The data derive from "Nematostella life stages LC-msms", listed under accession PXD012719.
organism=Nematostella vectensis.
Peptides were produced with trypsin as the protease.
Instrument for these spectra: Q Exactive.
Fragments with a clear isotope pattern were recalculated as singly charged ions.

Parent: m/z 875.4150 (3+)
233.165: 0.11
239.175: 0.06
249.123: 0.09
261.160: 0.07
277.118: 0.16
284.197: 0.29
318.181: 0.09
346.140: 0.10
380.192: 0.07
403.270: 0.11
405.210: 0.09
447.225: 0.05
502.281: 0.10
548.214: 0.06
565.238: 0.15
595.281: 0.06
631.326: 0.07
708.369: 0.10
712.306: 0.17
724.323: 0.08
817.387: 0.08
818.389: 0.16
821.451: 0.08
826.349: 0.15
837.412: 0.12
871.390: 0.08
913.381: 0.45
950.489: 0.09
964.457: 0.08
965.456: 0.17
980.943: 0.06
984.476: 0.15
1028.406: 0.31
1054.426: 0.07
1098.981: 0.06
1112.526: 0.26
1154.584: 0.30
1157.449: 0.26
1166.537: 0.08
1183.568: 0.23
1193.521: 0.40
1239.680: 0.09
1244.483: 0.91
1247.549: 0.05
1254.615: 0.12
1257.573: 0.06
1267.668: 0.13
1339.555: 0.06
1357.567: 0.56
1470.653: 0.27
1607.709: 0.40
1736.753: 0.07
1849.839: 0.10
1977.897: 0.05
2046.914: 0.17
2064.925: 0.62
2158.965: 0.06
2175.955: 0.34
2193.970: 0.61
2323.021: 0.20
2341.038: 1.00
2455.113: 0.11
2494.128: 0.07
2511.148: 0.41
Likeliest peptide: LGLFESQLEHLLSEDSNFC(+57.02)TER
ID confidence: confident, 99%
Chemical formula: C113H174N30O40S; Calculated monoisotopic mass: 2623.2224 Da; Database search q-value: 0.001; Protein: Chitin-binding type-2 domain-containing protein (NEMVEDRAFT_v1g180912, A7RQV4); Taxon: Nematostella vectensis; Measured neutral mass: 2623.223 Da; Peptide ends: one end was not made by the enzyme; Residues whose order the peaks leave open: G2-L3, T20-R22
Fragment assignments: 233.165 = int. LF-CO | 249.123 = int. FE-CO | 261.160 = int. LF | 277.118 = int. FE | 284.197 = b3 | 318.181 = int. GLF | 380.192 = int. LEH | 405.210 = y3 | 447.225 = int. GLFE | 548.214 = y4-NH3 | 565.238 = y4 | 712.306 = y5 | 826.349 = y6 | 913.381 = y7 | 980.943 = y16-NH3++ | 1028.406 = y8 | 1154.584 = b10 | 1157.449 = y9 | 1239.680 = a11 | 1244.483 = y10 | 1267.668 = b11 | 1339.555 = y11-H2O | 1357.567 = y11 | 1470.653 = y12 | 1607.709 = y13 | 1736.753 = y14 | 1849.839 = y15 | 1977.897 = y16 | 2046.914 = y17-H2O | 2064.925 = y17 | 2175.955 = y18-H2O | 2193.970 = y18 | 2323.021 = y19-H2O | 2341.038 = y19 | 2494.128 = y21-NH3 | 2511.148 = y21